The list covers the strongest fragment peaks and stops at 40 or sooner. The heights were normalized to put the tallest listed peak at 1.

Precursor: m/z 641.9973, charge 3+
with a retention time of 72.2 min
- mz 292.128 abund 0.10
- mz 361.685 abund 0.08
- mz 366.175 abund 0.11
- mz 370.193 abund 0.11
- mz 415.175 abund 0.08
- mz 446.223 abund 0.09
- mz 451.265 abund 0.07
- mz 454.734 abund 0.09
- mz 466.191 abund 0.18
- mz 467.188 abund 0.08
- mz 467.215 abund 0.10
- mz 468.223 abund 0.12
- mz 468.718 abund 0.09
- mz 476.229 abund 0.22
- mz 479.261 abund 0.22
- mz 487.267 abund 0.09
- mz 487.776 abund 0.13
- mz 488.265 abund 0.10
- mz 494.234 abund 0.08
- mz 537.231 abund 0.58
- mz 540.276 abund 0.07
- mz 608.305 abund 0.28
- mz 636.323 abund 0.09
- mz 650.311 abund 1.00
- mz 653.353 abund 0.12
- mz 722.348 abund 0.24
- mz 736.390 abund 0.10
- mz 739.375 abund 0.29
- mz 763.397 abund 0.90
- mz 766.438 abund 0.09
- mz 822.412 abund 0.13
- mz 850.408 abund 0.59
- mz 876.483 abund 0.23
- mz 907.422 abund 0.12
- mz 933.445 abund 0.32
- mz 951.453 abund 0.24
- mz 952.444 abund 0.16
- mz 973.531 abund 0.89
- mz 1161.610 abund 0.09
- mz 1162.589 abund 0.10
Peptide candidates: {"DLHIENQTPLLIAC[Carbamidomethyl]MR": 0.99}
Mods: carbamidomethylation on C14
Chemical formula: C82H138N24O25S2
Theoretical neutral mass: 1922.9706 Da
Mass error: -0.3 ppm
Share of listed intensity explained: 74%
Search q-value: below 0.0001
Peak labels:
y3 +C[Carbamidomethyl]MR: 466.191
y4 +A: 537.231
y5 +I: 650.311
y6 +L: 763.397
y7 +L: 876.483
y8 +P: 973.531
y8²⁺: 487.267
b3 +DLH: 366.175
b4 +I: 479.261
b5 +E: 608.305
b6 +N: 722.348
b7 +Q: 850.408
b8 +T: 951.453
b8²⁺: 476.229
b8-H2O: 933.445
a4: 451.265
a7: 822.412
p-NH3³⁺: 636.323
HIEN internal: 494.234

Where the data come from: Taxonomy: Adineta vaga. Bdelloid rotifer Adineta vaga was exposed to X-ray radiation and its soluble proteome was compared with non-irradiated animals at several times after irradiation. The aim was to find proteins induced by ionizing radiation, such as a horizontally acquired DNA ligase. Recorded for this sample: material: whole animal soluble protein extract. The digestion used trypsin. MS instrument: timsTOF Pro.